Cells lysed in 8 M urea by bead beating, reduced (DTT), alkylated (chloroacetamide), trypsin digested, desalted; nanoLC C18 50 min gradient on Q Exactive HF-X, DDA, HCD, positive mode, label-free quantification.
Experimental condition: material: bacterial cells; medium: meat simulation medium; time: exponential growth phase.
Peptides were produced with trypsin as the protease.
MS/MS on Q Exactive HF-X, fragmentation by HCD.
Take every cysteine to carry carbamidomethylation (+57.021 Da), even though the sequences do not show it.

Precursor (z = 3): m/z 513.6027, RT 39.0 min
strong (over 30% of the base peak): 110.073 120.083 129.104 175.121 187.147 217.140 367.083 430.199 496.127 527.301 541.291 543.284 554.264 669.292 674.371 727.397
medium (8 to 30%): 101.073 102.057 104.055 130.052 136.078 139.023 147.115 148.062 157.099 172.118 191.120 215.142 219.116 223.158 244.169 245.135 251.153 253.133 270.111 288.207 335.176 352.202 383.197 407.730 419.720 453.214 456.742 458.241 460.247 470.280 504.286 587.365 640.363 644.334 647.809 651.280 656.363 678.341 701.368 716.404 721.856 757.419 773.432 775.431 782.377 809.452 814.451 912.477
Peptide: TIKN[Deamidated]GEIIDTYDR
ID confidence: 0.90
Mods: deamidation on N4; Theoretical neutral mass: 1537.7624 Da; Precursor error: +15.5 ppm; Explained intensity: 27%; Bond coverage: 7 of 12; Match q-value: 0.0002; Neutral mass: 1537.786 Da
Fragment matches:
102.057,E immonium
136.078,Y immonium
175.121,y1
187.147,a2
215.142,b2
430.199,int. KN[Deamidated]GE
453.214,y3
554.264,y4
644.334,b6
651.280,y5-18
669.292,y5
757.419,b7
782.377,y6